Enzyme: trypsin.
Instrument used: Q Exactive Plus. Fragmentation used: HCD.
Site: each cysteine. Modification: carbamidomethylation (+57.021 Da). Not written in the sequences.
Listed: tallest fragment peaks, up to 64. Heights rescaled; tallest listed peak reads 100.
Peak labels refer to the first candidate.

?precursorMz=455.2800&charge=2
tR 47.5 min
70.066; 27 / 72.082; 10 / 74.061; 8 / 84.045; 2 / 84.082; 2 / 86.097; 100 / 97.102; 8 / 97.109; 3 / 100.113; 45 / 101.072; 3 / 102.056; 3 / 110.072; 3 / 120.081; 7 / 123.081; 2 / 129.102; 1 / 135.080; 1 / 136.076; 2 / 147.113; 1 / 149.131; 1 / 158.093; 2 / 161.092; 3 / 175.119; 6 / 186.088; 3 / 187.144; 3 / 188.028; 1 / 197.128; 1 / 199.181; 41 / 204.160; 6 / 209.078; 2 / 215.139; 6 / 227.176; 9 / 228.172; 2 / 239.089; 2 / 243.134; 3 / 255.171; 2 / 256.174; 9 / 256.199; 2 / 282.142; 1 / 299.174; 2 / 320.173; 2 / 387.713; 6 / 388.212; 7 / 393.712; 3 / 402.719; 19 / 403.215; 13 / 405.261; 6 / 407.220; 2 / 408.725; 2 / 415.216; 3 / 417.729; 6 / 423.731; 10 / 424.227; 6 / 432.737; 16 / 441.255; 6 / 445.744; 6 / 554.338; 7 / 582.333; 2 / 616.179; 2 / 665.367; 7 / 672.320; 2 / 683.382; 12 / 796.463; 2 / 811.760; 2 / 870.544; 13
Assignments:
256.174,y2 +TK(+8)
441.255,y4 +GQ
554.338,y5 +L
683.382,y6 +E
796.463,y7 +L
227.176,b2 +LL
424.227,y4-NH3
665.367,y6-H2O
199.181,a2
158.093,internal-GQ-CO
186.088,internal-GQ
215.139,internal-LE-CO
243.134,internal-LE
74.061,imm. T
84.045,imm. E-H2O
86.097,imm. L/I
101.072,imm. Q
102.056,imm. E
Peptide call: LLELGQTK(+8) (moderate)